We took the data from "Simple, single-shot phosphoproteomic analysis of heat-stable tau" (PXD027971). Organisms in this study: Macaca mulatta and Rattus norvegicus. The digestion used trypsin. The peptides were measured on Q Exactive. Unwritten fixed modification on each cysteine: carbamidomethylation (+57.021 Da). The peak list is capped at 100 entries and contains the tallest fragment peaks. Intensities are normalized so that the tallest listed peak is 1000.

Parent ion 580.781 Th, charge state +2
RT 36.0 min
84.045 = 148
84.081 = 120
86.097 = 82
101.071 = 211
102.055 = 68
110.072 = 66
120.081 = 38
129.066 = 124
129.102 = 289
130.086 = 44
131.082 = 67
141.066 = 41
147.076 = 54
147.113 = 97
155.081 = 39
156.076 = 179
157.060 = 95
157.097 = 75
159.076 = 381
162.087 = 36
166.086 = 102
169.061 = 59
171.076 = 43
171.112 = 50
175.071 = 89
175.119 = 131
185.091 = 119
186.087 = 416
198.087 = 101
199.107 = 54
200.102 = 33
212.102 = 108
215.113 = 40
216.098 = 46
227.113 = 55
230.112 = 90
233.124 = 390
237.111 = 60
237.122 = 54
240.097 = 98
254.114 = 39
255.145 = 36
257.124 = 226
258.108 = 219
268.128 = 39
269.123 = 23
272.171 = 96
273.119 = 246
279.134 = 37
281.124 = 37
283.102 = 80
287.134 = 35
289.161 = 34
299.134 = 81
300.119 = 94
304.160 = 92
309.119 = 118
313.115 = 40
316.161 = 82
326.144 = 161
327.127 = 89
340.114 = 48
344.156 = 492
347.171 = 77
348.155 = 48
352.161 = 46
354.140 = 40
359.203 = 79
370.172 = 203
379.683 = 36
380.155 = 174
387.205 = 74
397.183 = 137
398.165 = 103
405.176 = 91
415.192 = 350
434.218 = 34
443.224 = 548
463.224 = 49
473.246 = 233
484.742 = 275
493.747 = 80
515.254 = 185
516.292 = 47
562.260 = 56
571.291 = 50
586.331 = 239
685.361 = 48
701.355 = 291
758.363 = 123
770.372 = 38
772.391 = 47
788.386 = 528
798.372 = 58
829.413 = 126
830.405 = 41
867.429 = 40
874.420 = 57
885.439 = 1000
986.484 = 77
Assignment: SSTPSDINSPR, firm, 99%
PTMs: none; Backbone bonds with an ion: 9 of 10; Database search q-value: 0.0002; Order not shown by the fragments: none
Fragment annotation:
y8+ 885.439
y8++ 443.224
y7+ 788.386
y6+ 701.355
y9-H2O++ 484.742
y5+ 586.331
y4+ 473.246
b3-H2O+ 258.108
y1+ 175.119
y2+ 272.171
b2-H2O+ 157.060
internal PSD 300.119
b2+ 175.071
immonium L/I 86.097
internal NSP 299.134
y9++ 493.747
y3+ 359.203
y9+ 986.484
a2+ 147.076
y8-H2O+ 867.429
y7-H2O+ 770.372
internal NSP-H2O 281.124
y2-NH3+ 255.145
y8-H2O++ 434.218